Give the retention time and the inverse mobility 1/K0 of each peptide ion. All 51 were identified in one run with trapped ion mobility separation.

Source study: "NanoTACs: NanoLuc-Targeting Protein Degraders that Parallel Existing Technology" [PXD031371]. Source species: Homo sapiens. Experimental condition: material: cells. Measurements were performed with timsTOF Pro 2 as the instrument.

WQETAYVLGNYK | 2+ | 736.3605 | 77.5 min | 0.980
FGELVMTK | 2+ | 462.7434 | 59.5 min | 0.782
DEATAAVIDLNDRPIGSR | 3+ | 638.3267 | 74.0 min | 0.879
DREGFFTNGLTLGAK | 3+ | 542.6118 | 82.8 min | 0.792
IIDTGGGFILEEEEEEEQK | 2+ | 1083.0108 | 89.0 min | 1.150
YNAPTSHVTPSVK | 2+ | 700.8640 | 40.6 min | 0.963
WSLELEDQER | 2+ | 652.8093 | 74.9 min | 0.899
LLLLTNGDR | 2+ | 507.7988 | 64.9 min | 0.830
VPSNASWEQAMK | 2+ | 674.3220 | 58.2 min | 0.966
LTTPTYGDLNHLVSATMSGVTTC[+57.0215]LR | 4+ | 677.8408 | 107.0 min | 0.951
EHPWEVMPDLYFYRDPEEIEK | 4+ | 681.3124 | 98.8 min | 0.911
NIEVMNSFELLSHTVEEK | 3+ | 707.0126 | 98.9 min | 0.947
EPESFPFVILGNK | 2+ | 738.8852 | 99.6 min | 0.963
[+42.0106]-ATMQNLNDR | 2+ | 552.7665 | 46.2 min | 0.849
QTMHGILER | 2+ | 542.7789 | 40.0 min | 0.859
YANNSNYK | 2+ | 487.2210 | 11.5 min | 0.794
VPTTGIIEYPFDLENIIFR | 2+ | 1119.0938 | 116.4 min | 1.219
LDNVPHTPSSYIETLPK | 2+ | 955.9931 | 75.9 min | 1.155
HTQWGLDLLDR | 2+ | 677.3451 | 85.1 min | 0.951
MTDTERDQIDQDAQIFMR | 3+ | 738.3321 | 84.4 min | 0.862
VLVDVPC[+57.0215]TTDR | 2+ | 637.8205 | 60.2 min | 0.907
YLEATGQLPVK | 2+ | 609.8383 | 62.4 min | 0.900
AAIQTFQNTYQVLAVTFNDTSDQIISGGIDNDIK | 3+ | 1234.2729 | 115.8 min | 1.122
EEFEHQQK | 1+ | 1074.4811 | 11.3 min | 1.454
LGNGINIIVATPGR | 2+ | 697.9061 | 79.3 min | 0.949
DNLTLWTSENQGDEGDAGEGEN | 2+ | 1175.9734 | 89.0 min | 1.167
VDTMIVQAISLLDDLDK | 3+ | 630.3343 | 118.4 min | 0.910
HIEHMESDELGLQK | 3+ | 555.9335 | 47.3 min | 0.829
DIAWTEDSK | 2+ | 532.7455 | 52.3 min | 0.817
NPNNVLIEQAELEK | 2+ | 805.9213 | 71.7 min | 1.013
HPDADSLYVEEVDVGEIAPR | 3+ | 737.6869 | 88.7 min | 0.975
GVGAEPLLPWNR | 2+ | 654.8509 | 86.2 min | 0.907
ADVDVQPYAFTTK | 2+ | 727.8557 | 70.6 min | 0.960
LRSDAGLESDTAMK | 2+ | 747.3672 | 43.4 min | 0.984
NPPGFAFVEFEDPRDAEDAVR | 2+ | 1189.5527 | 96.0 min | 1.311
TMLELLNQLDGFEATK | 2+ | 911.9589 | 109.4 min | 1.098
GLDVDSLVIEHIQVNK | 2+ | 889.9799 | 92.3 min | 1.141
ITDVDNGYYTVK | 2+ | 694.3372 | 57.3 min | 0.962
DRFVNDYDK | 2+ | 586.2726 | 39.0 min | 0.873
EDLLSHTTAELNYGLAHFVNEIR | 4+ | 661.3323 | 110.2 min | 0.911
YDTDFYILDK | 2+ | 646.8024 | 86.7 min | 0.916
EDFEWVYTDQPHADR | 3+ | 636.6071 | 76.7 min | 0.865
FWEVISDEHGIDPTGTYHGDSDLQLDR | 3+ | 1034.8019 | 92.6 min | 1.053
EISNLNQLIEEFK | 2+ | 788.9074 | 104.1 min | 1.019
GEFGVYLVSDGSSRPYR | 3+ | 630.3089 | 75.0 min | 0.893
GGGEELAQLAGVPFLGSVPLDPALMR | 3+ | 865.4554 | 114.7 min | 0.944
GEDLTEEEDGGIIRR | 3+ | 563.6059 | 56.4 min | 0.826
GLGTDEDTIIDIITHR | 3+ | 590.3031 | 101.1 min | 0.816
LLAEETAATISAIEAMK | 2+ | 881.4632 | 104.1 min | 1.084
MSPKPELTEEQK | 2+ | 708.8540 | 38.1 min | 0.959
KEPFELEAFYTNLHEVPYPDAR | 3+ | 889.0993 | 97.1 min | 0.972